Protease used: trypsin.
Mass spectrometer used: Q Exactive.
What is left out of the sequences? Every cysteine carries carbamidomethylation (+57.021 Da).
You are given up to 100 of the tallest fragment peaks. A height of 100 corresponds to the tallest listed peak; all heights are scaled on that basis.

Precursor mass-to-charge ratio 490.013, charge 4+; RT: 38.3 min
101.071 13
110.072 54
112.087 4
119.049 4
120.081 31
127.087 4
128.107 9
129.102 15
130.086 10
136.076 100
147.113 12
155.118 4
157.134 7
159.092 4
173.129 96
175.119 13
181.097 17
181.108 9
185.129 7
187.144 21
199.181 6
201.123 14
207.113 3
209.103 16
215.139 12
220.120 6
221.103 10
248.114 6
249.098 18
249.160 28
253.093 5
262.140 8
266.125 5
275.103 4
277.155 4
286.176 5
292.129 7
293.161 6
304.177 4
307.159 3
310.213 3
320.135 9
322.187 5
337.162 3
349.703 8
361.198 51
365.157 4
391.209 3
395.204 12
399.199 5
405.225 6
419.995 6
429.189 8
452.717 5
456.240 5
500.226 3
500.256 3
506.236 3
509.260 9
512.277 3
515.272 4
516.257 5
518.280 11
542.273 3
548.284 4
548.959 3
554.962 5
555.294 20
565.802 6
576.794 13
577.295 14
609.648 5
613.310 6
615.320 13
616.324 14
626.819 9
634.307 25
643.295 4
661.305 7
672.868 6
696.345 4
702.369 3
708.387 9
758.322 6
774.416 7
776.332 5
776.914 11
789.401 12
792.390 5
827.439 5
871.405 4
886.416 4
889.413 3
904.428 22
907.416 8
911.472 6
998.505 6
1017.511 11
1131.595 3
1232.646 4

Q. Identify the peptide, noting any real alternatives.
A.
  LYQHALTLIDSFRHDK, 0.99

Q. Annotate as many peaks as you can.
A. 147.113 y1, 262.140 y2, 399.199 y3, 702.369 y5, 789.401 y6, 395.204 y6^2, 904.428 y7, 452.717 y7^2, 1017.511 y8, 509.260 y8^2, 565.802 y9^2, 616.324 y10^2, 672.868 y11^2, 708.387 y12^2, 776.914 y13^2, 518.280 y13^3, 615.320 y15^3, 277.155 b2, 542.273 b4, 613.310 b5, 307.159 b5^2, 827.439 b7, 129.102 y1-18, 130.086 y1-17, 886.416 y7-18, 500.256 y8-18^2, 249.160 a2, 157.134 int. AL-28, 181.108 int. HA-28, 185.129 int. AL, 187.144 int. LT-28, 209.103 int. HA, 215.139 int. LT, 253.093 int. HD, 266.125 int. QH, 286.176 int. ALT, 292.129 int. YQ, 304.177 int. FR, 322.187 int. HAL, 337.162 int. QHA, 391.209 int. SFR, 429.189 int. YQH, 500.226 int. YQHA, 506.236 int. DSFR, 101.071 imm(Q), 110.072 imm(H), 112.087 imm(R-17), 120.081 imm(F), 136.076 imm(Y)

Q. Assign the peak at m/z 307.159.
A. Peak m/z 307.159 -> b5^2: the first 5 residues (LYQHA), charge 2+.

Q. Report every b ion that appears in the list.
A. b2, b4, b5 and b7.

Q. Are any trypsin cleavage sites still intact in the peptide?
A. 1, after R13.